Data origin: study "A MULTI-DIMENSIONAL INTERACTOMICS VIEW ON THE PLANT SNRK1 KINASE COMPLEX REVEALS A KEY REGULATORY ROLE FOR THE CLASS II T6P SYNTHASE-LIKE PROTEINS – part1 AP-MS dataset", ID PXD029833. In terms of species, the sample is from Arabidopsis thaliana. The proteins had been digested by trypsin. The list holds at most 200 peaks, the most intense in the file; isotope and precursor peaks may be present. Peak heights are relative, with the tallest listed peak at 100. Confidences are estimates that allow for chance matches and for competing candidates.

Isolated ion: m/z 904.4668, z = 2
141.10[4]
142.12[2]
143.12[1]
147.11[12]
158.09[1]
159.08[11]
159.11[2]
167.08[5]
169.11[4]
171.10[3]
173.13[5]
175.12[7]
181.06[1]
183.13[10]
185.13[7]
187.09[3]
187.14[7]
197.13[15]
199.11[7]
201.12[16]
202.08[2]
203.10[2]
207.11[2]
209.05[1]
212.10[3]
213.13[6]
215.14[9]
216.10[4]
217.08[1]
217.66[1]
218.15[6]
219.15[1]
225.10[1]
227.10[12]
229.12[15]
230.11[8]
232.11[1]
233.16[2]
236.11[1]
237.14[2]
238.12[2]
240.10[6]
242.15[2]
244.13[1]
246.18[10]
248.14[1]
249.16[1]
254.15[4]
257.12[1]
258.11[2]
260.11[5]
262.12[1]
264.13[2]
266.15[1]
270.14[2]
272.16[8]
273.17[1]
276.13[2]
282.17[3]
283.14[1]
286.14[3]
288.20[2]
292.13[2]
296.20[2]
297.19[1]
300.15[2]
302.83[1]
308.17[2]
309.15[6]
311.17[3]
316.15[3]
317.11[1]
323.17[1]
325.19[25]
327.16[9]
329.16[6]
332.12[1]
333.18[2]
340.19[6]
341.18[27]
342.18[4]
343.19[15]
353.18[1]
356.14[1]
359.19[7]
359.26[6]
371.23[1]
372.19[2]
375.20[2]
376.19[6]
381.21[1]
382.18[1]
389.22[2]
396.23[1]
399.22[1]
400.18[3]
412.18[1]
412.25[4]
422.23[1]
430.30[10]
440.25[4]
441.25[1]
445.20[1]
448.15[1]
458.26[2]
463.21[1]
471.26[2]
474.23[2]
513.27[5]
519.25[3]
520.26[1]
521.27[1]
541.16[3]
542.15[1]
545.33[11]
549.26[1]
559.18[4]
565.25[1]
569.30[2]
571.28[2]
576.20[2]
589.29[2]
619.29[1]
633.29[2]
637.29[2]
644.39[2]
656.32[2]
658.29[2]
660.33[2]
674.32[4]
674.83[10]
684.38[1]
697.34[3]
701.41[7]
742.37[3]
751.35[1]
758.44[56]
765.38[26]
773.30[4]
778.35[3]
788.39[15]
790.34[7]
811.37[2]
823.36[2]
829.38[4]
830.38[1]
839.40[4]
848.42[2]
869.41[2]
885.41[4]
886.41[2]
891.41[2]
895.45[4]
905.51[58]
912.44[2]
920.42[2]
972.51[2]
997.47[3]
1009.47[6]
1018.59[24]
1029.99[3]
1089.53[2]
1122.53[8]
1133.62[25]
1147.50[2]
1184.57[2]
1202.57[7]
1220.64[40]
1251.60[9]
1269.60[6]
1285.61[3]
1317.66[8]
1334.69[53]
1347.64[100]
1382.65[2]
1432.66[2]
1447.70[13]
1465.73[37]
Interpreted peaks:
147.11  y1
187.14  a2
197.13  b2-H2O
201.12  DL-CO internal
202.08  NS internal
212.10  TQ-H2O internal
215.14  b2
229.12  DL internal
230.11  TQ internal
232.11  QM-CO internal
246.18  y2
260.11  QM internal
262.12  FGG internal
286.14  VDA internal
300.15  DAI internal
316.15  SDL internal
317.11  NSD internal
325.19  b3-H2O
343.19  b3
359.26  y3
375.20  LFGG internal
376.19  DLF internal
399.22  VDAI internal
430.30  y4
448.15  MNSD internal
463.21  SDLF internal
474.23  b4
545.33  y5
644.39  y6
684.38  y7-NH3
701.41  y7
758.44  y8
773.30  b7-NH3
788.39  y15-H2O²⁺
790.34  b7
839.40  y16-NH3²⁺
885.41  b8-H2O
886.41  b8-H2O+i
895.45  prec-H2O²⁺
1018.59  y10
1133.62  y11
1147.50  b11-NH3
1220.64  y12
1317.66  y13-NH3
1334.69  y13
1447.70  y14-H2O
1465.73  y14
Assignment: LTQMNSDLFGGVDAIVK
Confidence in the match: near certain
Mods: none | Elemental formula: C79H130N20O26S | Calculated mass: 1806.9186 Da | Mass error: +0.3 ppm | Matched intensity: 46% | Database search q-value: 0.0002 | Precursor neutral mass: 1806.919 Da | Order not shown by the fragments: L1-T2, L8-F9